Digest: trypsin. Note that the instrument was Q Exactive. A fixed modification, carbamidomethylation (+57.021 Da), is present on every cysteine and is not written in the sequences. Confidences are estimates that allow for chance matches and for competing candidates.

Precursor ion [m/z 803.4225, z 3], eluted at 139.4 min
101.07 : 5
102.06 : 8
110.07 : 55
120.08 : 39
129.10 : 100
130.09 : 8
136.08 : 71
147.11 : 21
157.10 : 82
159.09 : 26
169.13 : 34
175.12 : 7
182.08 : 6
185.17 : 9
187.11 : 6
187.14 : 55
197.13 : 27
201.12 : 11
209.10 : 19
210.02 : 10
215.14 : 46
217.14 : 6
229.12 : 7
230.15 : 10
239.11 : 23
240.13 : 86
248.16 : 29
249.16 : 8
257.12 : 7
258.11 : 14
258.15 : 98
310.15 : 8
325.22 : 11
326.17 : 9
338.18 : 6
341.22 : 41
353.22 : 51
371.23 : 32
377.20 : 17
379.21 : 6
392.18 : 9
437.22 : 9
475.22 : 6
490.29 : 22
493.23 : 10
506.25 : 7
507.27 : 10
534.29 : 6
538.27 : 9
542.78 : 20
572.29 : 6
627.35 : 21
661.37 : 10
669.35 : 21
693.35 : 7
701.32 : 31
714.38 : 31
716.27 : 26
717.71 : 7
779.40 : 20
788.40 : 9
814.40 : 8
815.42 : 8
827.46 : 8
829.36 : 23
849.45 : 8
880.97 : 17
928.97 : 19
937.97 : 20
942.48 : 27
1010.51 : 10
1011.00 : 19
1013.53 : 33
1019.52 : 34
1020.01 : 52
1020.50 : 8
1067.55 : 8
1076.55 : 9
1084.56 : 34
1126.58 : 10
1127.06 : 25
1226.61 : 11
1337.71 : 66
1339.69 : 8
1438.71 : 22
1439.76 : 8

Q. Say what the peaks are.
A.
m/z 147.11: y1
m/z 248.16: y2
m/z 377.20: y3
m/z 490.29: y4
m/z 627.35: y5
m/z 714.38: y6
m/z 827.46: y7
m/z 942.48: y8
m/z 1013.53: y9
m/z 507.27: y9²⁺
m/z 1084.56: y10
m/z 542.78: y10²⁺
m/z 1337.71: y13
m/z 669.35: y13²⁺
m/z 788.40: y15²⁺
m/z 1019.52: y19²⁺
m/z 717.71: y20³⁺
m/z 1126.58: y21²⁺
m/z 157.10: b1
m/z 258.15: b2
m/z 371.23: b3
m/z 534.29: b4
m/z 130.09: y1-NH3
m/z 1067.55: y10-NH3
m/z 779.40: y15-H2O²⁺
m/z 928.97: y18-H2O²⁺
m/z 1010.51: y19-H2O²⁺
m/z 1011.00: y19-NH3²⁺
m/z 240.13: b2-H2O
m/z 353.22: b3-H2O
m/z 815.42: b7-H2O
m/z 129.10: a1
m/z 230.15: a2
m/z 187.14: TL-CO internal
m/z 197.13: TL-H2O internal
m/z 201.12: LS internal
m/z 209.10: AH internal
m/z 215.14: TL internal
m/z 229.12: DI internal
m/z 239.11: HT internal
m/z 310.15: AHT internal
m/z 338.18: LSH internal
m/z 392.18: LYD internal
m/z 437.22: DIAH internal
m/z 102.06: immonium E
m/z 110.07: immonium H
m/z 136.08: immonium Y
m/z 1020.01: y19²⁺ isotope

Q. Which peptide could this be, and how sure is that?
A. (+43.01)-LTLYDIAHTPGVAADLSHIETK [90%]